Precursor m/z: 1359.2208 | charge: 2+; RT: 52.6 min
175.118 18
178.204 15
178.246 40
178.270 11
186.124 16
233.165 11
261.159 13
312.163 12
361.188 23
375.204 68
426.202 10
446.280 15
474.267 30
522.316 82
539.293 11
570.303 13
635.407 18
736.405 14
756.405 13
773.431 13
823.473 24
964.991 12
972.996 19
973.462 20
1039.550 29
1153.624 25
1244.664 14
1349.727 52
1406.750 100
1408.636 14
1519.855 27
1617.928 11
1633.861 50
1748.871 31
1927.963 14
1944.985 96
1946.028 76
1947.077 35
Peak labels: y1 +R at 175.118, y4 +PIH at 522.316, y5 +L at 635.407, y7 +ST at 823.473, y9 +SE at 1039.550, y12 +PVN at 1349.727, y13 +G at 1406.750, y15 +NL at 1633.861, y16 +D at 1748.871, y18 +PV at 1944.985, y18++ at 972.996, b2 +IF at 261.159, b3 +N at 375.204, b4 +V at 474.267, b7 +LGE at 773.431, y18-NH3 at 1927.963, b7-NH3 at 756.405, a2 at 233.165, FNV internal at 361.188
Plausible peptides:
* IFNVLGEPVDNLGPVNSESTLPIHR (0.99)
Mods: none
Theoretical neutral mass: 2716.4184 Da
Backbone bonds with an ion: 13 of 24
Protein match: ATP synthase subunit beta, chloroplastic (atpB, M9PRR3)
Neutral mass: 2716.427 Da

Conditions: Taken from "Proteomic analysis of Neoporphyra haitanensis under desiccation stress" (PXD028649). This sample is of Pyropia haitanensis origin. Experimental condition: material: thalli; treatment: hydrated (control). Proteins were digested with trypsin. The fragmentation method was HCD, and the measurements were made on Orbitrap Fusion Lumos.